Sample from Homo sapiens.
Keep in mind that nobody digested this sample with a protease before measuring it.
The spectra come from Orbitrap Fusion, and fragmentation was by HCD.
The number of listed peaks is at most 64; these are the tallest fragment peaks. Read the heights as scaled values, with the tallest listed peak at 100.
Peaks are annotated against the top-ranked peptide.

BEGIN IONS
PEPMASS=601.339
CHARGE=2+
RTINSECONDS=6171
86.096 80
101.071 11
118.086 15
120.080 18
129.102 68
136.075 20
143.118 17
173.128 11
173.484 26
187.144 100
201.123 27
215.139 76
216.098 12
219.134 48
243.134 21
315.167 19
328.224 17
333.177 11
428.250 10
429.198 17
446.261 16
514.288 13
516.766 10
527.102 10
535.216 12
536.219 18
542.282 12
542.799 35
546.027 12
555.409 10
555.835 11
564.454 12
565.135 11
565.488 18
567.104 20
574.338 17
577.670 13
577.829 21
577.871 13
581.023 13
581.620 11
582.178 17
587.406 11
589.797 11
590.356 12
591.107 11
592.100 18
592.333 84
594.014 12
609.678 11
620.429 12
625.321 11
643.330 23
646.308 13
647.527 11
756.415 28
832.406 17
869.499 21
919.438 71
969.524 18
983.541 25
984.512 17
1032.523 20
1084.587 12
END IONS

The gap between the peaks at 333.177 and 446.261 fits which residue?
That is a gap of 113.084, so it matches leucine or isoleucine (L/I) (residue mass 113.084).

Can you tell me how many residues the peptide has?
A total of 11 residues.

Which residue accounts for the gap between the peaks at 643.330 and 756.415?
Gap 113.085: leucine or isoleucine (L/I), residue mass 113.084.

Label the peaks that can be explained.
- y1 +V, 118.086
- y2 +T, 219.134
- y3 +N, 333.177
- y4 +L, 446.261
- b2 +TL, 215.139
- b3 +L, 328.224
- b6 +EAD, 643.330
- b7 +I, 756.415
- b8 +L, 869.499
- b9 +N, 983.541
- b10 +T, 1084.587
- y2-H2O, 201.123
- y3-H2O, 315.167
- y4-H2O, 428.250
- y9-H2O, 969.524
- b6-H2O, 625.321
- a2, 187.144
- precursor-H2O²⁺, 592.333
- int(NT), 216.098
- int(LE), 243.134
- int(LEAD), 429.198
- imm. L/I, 86.096

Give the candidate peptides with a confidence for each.
TLLEADILNTV - almost certain

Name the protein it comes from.
UBX domain-containing protein 2B (UBXN2B, Q14CS0), residues 315 to 325.

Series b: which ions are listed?
b2, b3, b6, b7, b8, b9 and b10.